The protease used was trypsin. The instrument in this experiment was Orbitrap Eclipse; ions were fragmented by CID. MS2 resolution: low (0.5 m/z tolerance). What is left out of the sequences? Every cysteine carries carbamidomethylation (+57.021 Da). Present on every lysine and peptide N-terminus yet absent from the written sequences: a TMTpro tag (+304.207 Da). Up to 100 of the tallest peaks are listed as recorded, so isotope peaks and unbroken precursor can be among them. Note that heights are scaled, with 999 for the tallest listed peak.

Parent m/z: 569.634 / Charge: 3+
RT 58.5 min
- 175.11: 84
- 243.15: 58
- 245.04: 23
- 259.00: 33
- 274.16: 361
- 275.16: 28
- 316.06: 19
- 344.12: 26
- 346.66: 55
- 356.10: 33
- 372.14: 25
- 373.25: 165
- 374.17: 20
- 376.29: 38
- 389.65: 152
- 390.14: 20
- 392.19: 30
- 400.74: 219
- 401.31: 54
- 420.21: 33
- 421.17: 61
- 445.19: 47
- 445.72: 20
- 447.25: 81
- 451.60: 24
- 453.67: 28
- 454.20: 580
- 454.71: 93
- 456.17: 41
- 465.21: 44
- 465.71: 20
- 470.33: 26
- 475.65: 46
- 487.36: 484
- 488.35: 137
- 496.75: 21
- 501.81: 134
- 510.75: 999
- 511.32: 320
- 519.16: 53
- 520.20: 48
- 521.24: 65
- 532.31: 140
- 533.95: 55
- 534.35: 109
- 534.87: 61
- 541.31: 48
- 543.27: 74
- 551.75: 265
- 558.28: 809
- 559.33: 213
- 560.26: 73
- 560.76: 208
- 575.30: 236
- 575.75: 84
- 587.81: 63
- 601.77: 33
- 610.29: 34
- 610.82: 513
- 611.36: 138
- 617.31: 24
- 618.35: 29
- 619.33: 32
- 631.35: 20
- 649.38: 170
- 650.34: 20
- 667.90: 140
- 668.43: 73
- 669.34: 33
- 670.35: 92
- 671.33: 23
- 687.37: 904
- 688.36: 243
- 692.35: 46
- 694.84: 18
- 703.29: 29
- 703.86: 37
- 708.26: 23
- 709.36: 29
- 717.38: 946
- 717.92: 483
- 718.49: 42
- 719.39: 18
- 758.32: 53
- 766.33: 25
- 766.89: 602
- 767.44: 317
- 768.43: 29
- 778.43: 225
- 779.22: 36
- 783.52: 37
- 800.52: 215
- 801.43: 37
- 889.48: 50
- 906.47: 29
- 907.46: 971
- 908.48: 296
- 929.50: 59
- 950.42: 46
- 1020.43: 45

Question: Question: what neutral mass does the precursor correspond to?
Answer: Result 1705.880 Da; calc: (m/z − 1.00728) × 3.

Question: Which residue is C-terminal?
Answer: R, that is, arginine.

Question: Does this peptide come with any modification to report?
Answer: No.

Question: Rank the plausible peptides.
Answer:
1. AASDEELEANVVR: 99%

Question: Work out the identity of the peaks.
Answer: 175.11 = y1 | 274.16 = y2 | 373.25 = y3 | 374.17 = y3 iso1 | 376.29 = b1 | 400.74 = y7++ | 447.25 = b2 | 454.20 = b6++ | 470.33 = y4-NH3 | 487.36 = y4 | 488.35 = y4 iso1 | 501.81 = b7-H2O++ | 510.75 = b7++ | 534.35 = b3 | 541.31 = y5-NH3 | 558.28 = y5 | 559.33 = y5 iso1 | 575.30 = b8++ | 610.82 = b9++ | 649.38 = b4 | 650.34 = b4 iso1 | 667.90 = b10++ | 670.35 = y6-NH3 | 671.33 = y6-NH3 iso1 | 687.37 = y6 | 688.36 = y6 iso1 | 717.38 = b11++ | 766.89 = b12++ | 778.43 = b5 | 800.52 = y7 | 801.43 = y7 iso1 | 889.48 = b6-H2O | 907.46 = b6 | 908.48 = b6 iso1 | 929.50 = y8

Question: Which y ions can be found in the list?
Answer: y1, y2, y3, y4, y5, y6, y7 and y8.

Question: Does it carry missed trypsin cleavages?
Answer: None were missed.

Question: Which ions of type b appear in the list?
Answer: b1, b2, b3, b4, b5, b6, b7, b8, b9, b10, b11 and b12.

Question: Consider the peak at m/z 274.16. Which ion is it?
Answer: m/z 274.16 is assigned as y2, that is, the last 2 residues (VR), charge 1+.